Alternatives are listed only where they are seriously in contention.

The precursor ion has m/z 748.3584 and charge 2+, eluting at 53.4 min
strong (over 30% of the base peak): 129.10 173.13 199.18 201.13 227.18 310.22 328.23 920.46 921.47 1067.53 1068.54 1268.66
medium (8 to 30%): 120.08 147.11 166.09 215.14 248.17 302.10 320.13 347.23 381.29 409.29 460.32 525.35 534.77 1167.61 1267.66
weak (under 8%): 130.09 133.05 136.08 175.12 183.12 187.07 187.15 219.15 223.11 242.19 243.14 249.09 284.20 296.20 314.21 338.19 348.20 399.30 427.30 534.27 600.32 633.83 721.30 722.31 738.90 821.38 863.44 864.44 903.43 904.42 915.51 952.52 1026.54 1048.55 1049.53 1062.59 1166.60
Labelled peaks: 166.09 [y1 +F], 223.11 [y2 +G], 242.19 [b2 +KI], 1026.54 [b10], 120.08 [F immonium]
First choice: KIPGMDLEAAC[+57.0215]SGF, probability 30%
Precursor neutral mass: 1494.702 Da

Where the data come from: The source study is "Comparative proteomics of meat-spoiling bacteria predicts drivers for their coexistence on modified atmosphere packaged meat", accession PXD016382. Recorded for this sample: material: bacterial cells; medium: meat simulation medium; time: exponential growth phase. Enzyme: trypsin. Measured on Q Exactive HF-X (HCD).